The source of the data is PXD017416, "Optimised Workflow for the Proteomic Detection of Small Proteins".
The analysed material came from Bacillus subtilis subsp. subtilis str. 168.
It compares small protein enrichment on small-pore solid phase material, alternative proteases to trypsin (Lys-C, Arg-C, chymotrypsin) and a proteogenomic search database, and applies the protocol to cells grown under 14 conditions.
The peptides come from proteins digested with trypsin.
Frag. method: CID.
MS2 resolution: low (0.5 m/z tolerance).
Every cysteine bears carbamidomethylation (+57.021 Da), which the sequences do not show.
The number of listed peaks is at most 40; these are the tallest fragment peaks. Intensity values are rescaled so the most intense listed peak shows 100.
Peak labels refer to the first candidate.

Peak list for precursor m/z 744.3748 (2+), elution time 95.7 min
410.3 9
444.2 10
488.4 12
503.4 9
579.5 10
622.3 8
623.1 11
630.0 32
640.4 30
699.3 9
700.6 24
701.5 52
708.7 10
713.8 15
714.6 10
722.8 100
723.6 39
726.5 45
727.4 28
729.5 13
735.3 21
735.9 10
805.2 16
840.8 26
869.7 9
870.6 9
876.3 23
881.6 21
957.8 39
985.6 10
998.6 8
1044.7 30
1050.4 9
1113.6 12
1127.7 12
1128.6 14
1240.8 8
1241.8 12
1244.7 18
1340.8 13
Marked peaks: 444.2 [b3]; 503.4 [y4]; 579.5 [y9++ or a4]; 623.1 [b9++]; 630.0 [y10++]; 640.4 [y5]; 881.6 [y7]; 985.6 [b7]; 1044.7 [y8]; 1113.6 [b8]; 1240.8 [y10-H2O]; 1244.7 [b9]
Shortlist:
1) [Carbamyl]-WTIYQLHQMPK [0.90]
Formula: C69H102N18O17S | Calculated mass: 1486.7391 Da | Mass error: -2.7 ppm | Share of listed intensity explained: 25% | Taxon: Bacillus subtilis | Precursor neutral mass: 1486.735 Da | Order not shown by the fragments: T2-I3, Q5-L6, P10-K11